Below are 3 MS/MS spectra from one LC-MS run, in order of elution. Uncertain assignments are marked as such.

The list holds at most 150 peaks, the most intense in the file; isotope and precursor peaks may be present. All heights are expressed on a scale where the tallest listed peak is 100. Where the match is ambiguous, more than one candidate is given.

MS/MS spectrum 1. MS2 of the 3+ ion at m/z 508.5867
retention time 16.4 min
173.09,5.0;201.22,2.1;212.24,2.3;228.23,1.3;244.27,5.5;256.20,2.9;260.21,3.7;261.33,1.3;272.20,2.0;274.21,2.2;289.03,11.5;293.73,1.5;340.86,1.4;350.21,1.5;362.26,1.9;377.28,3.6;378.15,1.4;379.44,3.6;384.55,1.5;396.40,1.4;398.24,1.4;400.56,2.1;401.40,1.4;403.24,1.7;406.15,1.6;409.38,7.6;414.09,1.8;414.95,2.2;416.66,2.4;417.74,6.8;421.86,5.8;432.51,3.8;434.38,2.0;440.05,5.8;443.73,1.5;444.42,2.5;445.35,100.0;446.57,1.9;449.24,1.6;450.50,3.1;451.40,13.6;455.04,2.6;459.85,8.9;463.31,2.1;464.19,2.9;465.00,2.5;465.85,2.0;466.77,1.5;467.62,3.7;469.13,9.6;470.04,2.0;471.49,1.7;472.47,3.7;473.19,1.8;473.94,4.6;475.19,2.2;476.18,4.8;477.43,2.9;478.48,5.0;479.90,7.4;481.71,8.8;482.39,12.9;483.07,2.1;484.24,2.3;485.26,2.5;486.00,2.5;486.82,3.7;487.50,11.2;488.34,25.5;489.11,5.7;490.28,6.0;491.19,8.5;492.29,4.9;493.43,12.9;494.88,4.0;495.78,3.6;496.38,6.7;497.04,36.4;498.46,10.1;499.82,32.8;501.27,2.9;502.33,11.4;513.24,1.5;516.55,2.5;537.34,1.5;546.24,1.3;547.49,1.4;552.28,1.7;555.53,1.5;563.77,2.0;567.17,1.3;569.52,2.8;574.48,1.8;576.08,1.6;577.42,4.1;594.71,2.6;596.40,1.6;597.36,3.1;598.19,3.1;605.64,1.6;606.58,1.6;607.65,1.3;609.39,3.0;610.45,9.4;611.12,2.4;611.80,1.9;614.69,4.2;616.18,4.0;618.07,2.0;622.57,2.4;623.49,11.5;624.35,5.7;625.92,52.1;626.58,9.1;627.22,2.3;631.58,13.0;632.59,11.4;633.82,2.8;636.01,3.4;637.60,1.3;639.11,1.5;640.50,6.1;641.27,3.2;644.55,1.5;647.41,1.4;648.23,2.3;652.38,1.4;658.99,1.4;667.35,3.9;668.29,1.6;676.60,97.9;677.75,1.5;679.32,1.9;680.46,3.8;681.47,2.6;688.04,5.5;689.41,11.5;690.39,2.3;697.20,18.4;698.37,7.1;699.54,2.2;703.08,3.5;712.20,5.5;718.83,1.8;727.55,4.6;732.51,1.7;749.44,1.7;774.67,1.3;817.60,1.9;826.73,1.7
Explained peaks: none
Proposed peptide: unknown

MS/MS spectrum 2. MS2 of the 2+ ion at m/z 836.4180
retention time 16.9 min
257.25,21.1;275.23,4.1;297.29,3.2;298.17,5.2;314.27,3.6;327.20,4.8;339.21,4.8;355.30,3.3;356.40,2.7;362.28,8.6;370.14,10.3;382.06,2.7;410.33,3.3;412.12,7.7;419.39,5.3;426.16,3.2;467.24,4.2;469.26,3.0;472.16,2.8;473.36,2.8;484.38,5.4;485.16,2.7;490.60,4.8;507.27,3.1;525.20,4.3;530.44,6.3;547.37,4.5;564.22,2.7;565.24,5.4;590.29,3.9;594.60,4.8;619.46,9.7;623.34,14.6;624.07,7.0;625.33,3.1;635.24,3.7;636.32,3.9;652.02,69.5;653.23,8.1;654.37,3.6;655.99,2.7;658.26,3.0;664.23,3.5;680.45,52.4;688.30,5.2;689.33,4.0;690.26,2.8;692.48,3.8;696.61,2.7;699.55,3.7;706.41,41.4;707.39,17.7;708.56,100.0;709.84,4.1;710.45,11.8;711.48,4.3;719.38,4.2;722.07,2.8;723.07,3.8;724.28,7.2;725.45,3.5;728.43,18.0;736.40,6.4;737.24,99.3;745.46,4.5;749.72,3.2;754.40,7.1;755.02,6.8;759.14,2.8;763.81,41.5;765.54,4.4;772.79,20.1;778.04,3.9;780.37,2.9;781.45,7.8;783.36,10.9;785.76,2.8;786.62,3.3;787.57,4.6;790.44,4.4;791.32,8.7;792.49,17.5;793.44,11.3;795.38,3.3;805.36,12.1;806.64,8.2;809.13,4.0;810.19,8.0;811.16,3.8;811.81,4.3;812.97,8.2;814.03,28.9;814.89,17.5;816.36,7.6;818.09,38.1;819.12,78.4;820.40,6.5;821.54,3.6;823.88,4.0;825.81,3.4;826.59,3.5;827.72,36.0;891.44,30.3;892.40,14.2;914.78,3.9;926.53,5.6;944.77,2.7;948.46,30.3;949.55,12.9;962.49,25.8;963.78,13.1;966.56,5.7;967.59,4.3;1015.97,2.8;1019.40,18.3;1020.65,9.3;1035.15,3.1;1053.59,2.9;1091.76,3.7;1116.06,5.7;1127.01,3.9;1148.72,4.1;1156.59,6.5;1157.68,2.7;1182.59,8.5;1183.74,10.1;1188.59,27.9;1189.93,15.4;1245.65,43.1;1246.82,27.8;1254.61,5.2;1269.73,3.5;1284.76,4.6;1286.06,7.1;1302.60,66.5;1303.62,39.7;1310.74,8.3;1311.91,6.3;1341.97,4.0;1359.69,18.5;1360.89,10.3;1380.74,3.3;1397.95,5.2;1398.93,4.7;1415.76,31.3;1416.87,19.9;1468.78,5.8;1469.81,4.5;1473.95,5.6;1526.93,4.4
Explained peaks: y3 +GAK (275.23); y4 +S (362.28); y6 +EQ (619.46); y7 +S (706.41); y9 +GK (891.44); y10 +A (962.49); y12 +PE (1188.59); y13 +G (1245.65); y13++ (623.34); y14 +G (1302.60); y14++ (652.02); y15 +I (1415.76); y15++ (708.56); b3 +(cam)-AQI (370.14); b7 (710.45); b8 +A (781.45); b10 +GK (966.56); b11 +S (1053.59); b12 +E (1182.59); b13 +Q (1310.74); y7-H2O (688.30); b5-NH3 (467.24); b6-NH3 (564.22); b9-H2O (820.40); b10-H2O (948.46); b14-NH3 (1380.74); b2 or y3-H2O (257.25); prec-H2O++ (827.72); y7 isotope (707.39); b7 isotope (711.48); b9-H2O isotope (821.54); y9 isotope (892.40); b10-H2O isotope (949.55); b10 isotope (967.59); y13 isotope (1246.82); y14 isotope (1303.62); b13 isotope (1311.91); y15 isotope (1416.87)
Proposed peptide: (cam)-AQIGGPEAGKSEQSGAK
Confidence in the match: 0.80
Runners-up: other, 0.20

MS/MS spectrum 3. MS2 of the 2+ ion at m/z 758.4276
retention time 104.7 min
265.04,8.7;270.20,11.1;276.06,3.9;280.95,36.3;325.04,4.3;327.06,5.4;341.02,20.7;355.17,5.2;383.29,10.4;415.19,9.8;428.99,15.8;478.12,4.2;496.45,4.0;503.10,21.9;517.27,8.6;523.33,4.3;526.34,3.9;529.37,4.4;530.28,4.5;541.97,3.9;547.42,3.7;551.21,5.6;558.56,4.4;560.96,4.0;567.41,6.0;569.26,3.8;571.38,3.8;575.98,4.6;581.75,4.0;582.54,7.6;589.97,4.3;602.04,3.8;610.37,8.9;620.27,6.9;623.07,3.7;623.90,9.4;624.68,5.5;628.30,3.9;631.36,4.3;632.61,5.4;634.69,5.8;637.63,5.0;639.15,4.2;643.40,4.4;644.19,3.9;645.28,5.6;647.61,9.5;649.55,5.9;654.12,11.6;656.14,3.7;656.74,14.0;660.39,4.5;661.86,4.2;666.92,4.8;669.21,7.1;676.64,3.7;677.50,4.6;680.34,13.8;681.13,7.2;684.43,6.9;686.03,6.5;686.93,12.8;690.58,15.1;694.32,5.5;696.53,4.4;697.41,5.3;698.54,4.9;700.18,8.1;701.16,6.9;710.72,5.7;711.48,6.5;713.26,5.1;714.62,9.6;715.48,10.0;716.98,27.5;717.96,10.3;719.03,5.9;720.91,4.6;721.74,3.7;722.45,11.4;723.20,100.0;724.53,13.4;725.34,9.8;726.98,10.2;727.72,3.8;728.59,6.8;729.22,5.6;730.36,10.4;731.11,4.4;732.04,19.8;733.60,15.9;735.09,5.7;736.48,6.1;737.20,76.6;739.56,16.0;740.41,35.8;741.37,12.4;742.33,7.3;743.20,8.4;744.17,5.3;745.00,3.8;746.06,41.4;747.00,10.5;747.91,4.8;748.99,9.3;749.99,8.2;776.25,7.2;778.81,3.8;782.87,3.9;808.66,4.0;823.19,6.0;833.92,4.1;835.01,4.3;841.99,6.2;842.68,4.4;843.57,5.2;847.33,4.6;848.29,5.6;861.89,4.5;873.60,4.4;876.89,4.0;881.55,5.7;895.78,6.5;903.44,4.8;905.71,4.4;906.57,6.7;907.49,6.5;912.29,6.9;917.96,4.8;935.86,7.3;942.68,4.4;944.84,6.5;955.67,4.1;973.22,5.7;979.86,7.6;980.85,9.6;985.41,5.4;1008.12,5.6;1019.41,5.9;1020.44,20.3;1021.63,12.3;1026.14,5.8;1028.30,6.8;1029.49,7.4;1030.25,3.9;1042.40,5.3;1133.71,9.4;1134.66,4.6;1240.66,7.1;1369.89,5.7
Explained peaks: y2 +EK (276.06); y4 +KL (517.27); y7 +EME (906.57); y8 +N (1020.44); y9 +L (1133.71); y10++ +L (623.90); y11++ +L (680.34); b2 +(carb)-IL (270.20); b3 +L (383.29); b4 +L (496.45); b5 +N (610.37); b6 +E (739.56); b10 (1240.66); b11 +E (1369.89); b6-NH3 (722.45); y8 isotope (1021.63); y9 isotope (1134.66)
Proposed peptide: (carb)-ILLLNEMEKLEK
Confidence in the match: 0.35
Runners-up: other, 0.65

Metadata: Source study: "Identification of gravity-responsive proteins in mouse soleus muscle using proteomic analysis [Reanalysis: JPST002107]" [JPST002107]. Sample: Mus musculus. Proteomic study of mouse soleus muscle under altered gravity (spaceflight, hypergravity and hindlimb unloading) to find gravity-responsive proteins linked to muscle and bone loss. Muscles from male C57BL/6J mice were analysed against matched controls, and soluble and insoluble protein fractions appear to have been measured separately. Digestion was done with trypsin. The peptide ions were fragmented by CID; the mass spectrometer was LTQ Orbitrap Elite. Low-resolution MS/MS; allow 0.5 m/z on fragment masses.